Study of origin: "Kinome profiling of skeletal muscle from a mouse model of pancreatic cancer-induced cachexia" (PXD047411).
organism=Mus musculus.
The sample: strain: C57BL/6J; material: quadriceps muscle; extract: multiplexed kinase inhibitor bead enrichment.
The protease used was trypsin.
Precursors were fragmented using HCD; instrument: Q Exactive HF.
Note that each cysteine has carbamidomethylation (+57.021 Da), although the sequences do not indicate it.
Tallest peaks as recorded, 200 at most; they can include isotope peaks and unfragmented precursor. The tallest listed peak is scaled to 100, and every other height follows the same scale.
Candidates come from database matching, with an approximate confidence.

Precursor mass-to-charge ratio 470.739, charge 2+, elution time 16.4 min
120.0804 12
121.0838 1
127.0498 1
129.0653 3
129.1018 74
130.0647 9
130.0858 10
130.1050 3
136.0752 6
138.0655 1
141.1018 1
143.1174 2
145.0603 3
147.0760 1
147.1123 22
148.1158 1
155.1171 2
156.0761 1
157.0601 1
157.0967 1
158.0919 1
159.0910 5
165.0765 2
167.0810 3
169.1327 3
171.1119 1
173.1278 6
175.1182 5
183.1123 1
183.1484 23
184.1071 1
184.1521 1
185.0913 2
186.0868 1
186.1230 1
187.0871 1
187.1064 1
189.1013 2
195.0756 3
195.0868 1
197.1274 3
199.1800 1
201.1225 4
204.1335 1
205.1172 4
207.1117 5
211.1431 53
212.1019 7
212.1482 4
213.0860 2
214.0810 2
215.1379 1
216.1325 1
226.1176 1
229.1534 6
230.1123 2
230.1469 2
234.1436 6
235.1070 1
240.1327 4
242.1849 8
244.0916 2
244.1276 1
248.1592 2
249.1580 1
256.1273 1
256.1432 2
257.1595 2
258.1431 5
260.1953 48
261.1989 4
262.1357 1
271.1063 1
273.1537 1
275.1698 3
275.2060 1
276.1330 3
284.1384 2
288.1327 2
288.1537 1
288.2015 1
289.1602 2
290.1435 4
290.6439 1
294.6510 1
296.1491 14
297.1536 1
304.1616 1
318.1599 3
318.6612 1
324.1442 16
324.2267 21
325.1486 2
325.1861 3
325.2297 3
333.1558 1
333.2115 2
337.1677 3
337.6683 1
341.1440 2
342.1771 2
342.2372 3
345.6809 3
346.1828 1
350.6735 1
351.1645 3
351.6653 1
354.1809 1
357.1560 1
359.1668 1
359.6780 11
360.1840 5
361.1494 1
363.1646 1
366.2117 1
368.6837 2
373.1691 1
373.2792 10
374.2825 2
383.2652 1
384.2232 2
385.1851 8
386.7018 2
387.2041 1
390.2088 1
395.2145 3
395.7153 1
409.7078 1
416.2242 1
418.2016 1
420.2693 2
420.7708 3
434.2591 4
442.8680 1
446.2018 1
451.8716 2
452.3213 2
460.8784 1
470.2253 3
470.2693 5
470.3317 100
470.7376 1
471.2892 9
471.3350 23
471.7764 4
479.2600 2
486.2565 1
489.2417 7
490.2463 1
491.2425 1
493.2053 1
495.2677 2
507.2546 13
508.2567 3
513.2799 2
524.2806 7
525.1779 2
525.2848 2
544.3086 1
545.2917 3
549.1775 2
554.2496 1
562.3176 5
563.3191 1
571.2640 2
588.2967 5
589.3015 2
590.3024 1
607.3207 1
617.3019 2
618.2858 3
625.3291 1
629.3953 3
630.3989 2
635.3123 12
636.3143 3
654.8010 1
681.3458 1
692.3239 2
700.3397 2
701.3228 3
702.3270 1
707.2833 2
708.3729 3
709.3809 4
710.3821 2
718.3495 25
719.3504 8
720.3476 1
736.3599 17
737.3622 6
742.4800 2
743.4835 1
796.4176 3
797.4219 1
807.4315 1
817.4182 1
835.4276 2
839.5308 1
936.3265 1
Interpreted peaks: 120.0804 imm(F), 121.0838 imm(F) 13C, 186.1230 b2, 187.1064 y2-18, 205.1172 y2, 256.1273 b3-17, 273.1537 b3, 288.1537 y3-18, 318.1599 b6^2, 318.6612 b6^2 13C, 342.1771 b4-18, 359.6780 b7-18^2, 368.6837 b7^2, 409.7078 b8-17^2, 470.7376 p^2, 479.2600 a5, 489.2417 b5-18, 490.2463 b5-18 13C, 507.2546 b5, 508.2567 b5 13C, 607.3207 a6, 617.3019 b6-18, 618.2858 b6-17, 635.3123 b6, 636.3143 b6 13C, 718.3495 b7-18, 719.3504 b7-18 13C, 720.3476 b7-18 13C2, 736.3599 b7, 737.3622 b7 13C, 807.4315 a8, 817.4182 b8-18, 835.4276 b8
Peptide call: KGSSFQTVS
Confidence: 0.95
Could also be: none close
PTMs: none | Elemental formula: C40H65N11O15 | Monoisotopic mass: 939.4662 Da | Intensity explained: 17% | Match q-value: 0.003 | Termini: one end was not made by the enzyme | Order not fixed by the main ion series: K1-G2, S4-F5